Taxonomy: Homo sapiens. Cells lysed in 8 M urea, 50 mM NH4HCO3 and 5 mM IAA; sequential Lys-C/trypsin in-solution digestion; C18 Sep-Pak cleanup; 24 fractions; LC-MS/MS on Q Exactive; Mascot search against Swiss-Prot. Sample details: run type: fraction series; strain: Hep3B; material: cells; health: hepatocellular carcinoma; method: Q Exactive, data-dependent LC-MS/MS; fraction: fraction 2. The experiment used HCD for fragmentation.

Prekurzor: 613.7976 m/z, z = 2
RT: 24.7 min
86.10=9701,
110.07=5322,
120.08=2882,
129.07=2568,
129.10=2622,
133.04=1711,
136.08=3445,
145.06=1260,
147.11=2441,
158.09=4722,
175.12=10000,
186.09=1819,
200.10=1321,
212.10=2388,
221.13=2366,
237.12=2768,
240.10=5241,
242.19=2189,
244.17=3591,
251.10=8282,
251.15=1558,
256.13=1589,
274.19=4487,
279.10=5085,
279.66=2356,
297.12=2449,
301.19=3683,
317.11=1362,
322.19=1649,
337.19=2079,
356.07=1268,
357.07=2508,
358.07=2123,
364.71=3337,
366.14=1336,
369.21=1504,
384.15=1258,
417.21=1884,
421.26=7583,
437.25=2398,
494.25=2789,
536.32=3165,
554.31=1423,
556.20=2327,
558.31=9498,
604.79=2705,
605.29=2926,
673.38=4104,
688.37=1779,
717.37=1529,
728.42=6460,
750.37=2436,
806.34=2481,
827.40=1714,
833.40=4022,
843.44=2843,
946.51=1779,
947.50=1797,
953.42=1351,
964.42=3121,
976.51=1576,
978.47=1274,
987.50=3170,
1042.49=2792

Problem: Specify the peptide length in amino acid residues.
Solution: 11 residues long.

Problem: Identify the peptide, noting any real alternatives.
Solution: (-17.03)-QQGSDGLHFVR
Probability correct: 99%

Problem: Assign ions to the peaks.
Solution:
175.12 y1
274.19 y2
421.26 y3
558.31 y4
728.42 y6
364.71 y6 2+
843.44 y7
987.50 y9
494.25 y9 2+
240.10 b2
297.12 b3
384.15 b4
556.20 b6
806.34 b8
953.42 b9
158.09 y1-NH3
366.14 b4-H2O
212.10 a2
604.79 p-H2O 2+
605.29 p-NH3 2+
145.06 internal GS
186.09 internal QG
251.15 internal LH
317.11 internal GSDG
86.10 immonium L/I
110.07 immonium H
120.08 immonium F

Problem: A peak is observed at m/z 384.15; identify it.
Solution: Ion: b4. m/z: 384.15. Corresponds to the first 4 residues (QQGS), charge 1+.

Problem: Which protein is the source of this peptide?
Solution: WD repeat-containing protein 62 (WDR62, O43379), residues 611 to 621.